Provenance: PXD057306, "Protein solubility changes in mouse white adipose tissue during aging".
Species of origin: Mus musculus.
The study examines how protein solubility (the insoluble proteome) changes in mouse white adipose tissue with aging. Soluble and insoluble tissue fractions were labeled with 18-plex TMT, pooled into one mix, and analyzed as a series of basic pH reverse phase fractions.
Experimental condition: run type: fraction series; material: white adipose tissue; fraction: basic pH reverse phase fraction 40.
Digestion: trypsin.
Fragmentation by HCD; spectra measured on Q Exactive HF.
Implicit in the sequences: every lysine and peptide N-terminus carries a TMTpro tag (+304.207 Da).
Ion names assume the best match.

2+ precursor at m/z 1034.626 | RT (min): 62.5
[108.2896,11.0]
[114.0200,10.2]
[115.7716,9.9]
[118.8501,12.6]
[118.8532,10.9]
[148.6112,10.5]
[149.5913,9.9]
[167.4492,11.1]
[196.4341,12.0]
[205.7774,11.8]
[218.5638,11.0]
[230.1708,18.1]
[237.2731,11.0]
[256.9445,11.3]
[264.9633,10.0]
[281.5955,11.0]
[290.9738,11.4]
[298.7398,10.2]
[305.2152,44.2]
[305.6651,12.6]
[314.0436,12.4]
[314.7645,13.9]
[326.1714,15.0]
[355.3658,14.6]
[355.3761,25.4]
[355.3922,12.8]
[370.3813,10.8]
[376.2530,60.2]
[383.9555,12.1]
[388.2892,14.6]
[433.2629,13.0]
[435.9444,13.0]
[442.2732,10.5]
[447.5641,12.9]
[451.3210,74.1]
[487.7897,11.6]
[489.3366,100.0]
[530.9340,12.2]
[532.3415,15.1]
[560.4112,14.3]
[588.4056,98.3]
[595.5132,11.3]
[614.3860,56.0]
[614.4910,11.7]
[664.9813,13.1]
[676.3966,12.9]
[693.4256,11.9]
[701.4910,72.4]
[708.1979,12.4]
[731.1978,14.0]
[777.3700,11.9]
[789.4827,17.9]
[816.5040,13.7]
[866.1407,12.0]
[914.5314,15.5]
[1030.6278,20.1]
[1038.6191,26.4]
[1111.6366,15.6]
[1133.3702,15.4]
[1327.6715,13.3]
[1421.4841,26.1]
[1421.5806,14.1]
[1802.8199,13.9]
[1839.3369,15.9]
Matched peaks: y1 +K at 451.3210, y2 +Y at 614.3860, y6 at 1038.6191, b1 +A at 376.2530, b2 +L at 489.3366, b3 +V at 588.4056, b4 +I at 701.4910, b7 +NTN at 1030.6278, a3 at 560.4112, internal-PVE at 326.1714, tag ion at 305.2152
Ranking:
  ALVINTNPVEVYK - confident, 99%
Formula: C83[13C]14H160N18[15N]4O26
Theoretical neutral mass: 2067.2225 Da
Matched intensity: 46%
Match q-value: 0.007
Protein match: Ras GTPase-activating-like protein IQGAP2 (Iqgap2, Q3UQ44)
Location: 997-1009
Taxon: Mus musculus
Neutral mass: 2067.237 Da
Residues the ladder does not order: N5-N7, P8-V11